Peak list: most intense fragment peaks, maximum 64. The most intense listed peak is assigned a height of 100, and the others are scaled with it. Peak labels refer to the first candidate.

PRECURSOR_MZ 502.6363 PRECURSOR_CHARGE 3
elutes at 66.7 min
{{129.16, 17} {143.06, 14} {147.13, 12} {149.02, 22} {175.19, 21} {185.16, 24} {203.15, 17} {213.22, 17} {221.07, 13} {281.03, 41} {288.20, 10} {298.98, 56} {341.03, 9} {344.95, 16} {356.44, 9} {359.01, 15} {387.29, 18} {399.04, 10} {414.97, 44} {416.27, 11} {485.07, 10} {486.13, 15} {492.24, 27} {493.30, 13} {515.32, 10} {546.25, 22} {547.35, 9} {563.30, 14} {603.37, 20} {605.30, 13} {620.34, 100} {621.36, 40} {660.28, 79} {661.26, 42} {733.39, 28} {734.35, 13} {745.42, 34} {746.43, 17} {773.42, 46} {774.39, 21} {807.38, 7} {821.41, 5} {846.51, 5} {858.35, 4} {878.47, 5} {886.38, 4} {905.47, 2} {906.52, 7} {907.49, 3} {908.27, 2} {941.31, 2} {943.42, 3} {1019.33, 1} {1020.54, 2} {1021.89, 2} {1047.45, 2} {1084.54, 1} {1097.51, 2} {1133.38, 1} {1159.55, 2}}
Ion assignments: y1 +K (147.13), y3 +LR (416.27), y4 +F (563.30), y5 +G (620.34), y6 +I (733.39), y7 +L (846.51), b5 (660.28), b6 +L (773.42), b6++ (387.29), b7 +I (886.38), b8 +G (943.42), y5-NH3 (603.37), y5 isotope (621.36), b5 isotope (661.26), y6 isotope (734.35), b6 isotope (774.39)
Top hit: RLFENLIGFLRK (firm)
Error: -0.5 ppm
Intensity explained: 44%
Bonds covered: 6 of 11
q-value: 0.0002
Measured neutral mass: 1504.887 Da

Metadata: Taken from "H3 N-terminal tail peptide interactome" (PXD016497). The sample was prepared from Xenopus laevis. Conditions of this sample: material: egg extract; extract: biotinylated H3.3 N-terminal tail peptide pull-down, streptavidin beads. Protein cleavage by trypsin. How were the spectra acquired? On Orbitrap Fusion, using HCD. The fragment scans are low resolution (about ±0.5 m/z).